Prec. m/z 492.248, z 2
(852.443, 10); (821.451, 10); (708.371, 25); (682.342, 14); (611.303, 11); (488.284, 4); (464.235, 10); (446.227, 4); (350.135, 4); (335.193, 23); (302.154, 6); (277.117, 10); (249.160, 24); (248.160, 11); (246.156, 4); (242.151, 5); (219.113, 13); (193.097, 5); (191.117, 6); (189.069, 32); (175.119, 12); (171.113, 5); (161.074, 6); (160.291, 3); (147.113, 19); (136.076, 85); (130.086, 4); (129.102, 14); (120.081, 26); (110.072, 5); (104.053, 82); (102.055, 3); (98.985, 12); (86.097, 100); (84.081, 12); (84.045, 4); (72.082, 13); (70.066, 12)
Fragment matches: 84.045 imm E-H2O, 84.081 imm K-NH3, 86.097 imm L/I, 102.055 imm E, 104.053 imm M, 120.081 imm F, 129.102 y_1-H2O, 130.086 y_1-NH3, 147.113 y_1, 161.074 a_2, 171.113 internal GL, 189.069 b_2, 191.117 internal AF-CO, 219.113 internal AF, 242.151 internal GLA, 248.160 y_2, 277.117 internal FE, 302.154 b_3, 335.193 y_3, 446.227 y_4-H2O, 464.235 y_4, 611.303 y_5, 682.342 y_6, 852.443 y_8
Proposed sequence: MGLAFESTK (high)
Matched intensity: 66%
Bond coverage: 8 of 8
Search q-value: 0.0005
Source protein: Apolipoprotein B-100 (APOB, P04114)
Location: 306-314
Organism: Homo sapiens

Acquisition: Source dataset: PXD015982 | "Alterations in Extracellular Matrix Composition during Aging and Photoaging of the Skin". This sample is of Homo sapiens origin. Conditions of this sample: material: skin, hip; extract: cellular fraction (NaCl/CHAPS). The protein sample was treated with trypsin for digestion. Recorded on LTQ Orbitrap Velos.